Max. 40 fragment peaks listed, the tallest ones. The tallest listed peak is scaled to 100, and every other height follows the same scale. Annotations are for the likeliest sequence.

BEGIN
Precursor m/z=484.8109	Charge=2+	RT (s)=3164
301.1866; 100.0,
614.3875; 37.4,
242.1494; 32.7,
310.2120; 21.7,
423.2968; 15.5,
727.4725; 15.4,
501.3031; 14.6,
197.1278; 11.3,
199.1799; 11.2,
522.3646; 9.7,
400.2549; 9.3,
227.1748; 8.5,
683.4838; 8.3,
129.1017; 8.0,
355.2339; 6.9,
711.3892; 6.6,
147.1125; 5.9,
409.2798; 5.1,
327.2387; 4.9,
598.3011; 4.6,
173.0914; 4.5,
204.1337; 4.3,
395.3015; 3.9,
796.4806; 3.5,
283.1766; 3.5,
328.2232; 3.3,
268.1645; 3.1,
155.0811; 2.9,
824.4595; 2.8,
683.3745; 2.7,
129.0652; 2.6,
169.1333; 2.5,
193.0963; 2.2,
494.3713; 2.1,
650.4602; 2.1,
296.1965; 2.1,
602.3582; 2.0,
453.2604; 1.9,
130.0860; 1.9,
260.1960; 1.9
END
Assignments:
m/z 129.0652: b2+
m/z 129.1017: y1-H2O+
m/z 130.0860: y1-NH3+
m/z 147.1125: y1+
m/z 155.0811: int(PG)
m/z 169.1333: int(VP-CO)
m/z 197.1278: int(VP)
m/z 199.1799: int(LL-CO)
m/z 204.1337: y2+
m/z 227.1748: int(LL)
m/z 242.1494: b3+
m/z 283.1766: y3-H2O+
m/z 301.1866: y3+
m/z 310.2120: int(LIT-H2O)
m/z 327.2387: a4+
m/z 328.2232: int(LIT)
m/z 355.2339: b4+
m/z 400.2549: y4+
m/z 501.3031: y5+
m/z 614.3875: y6+
m/z 727.4725: y7+
Call: GALLITVPGK (confidence 0.99)
Modifications: none | Elemental formula: C45H81N11O12 | Monoisotopic mass: 967.6066 Da | Error: +0.6 ppm | Intensity explained: 79%

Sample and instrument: Source species: Staphylococcus aureus. For digestion, trypsin was used. Spectrometer: Orbitrap Fusion Lumos.